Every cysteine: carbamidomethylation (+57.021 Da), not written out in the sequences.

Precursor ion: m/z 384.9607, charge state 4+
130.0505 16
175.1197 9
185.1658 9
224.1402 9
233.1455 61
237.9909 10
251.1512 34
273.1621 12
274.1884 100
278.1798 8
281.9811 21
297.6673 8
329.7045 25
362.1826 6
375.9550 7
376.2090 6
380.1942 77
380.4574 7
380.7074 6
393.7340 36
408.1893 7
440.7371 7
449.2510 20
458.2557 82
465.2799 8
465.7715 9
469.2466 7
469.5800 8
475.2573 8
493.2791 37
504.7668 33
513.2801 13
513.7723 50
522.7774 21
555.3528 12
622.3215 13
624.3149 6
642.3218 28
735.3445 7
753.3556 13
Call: LHELEEQLRDVR [0.99]
Modified residues: none
Calculated monoisotopic mass: 1535.8056 Da
Precursor mass error: +5.3 ppm
Matched intensity: 65%
Bonds covered: 9 of 11
Protein's organism: Homo sapiens
Precursor neutral mass: 1535.814 Da
Peak identities: 175.1197 = y1, 251.1512 = b2, 273.1621 = y4^2+, 274.1884 = y2, 329.7045 = y5^2+, 362.1826 = b3-H2O, 380.1942 = b3, 380.4574 = prec-H2O^4+, 380.7074 = prec-NH3^4+, 393.7340 = y6^2+, 449.2510 = y7-H2O^2+, 458.2557 = y7^2+, 465.2799 = a4, 493.2791 = b4, 513.2801 = internal QLRD, 513.7723 = y8-H2O^2+, 522.7774 = y8^2+, 622.3215 = b5

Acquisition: Species: Homo sapiens. The sample was digested using trypsin. Fragmentation used: HCD.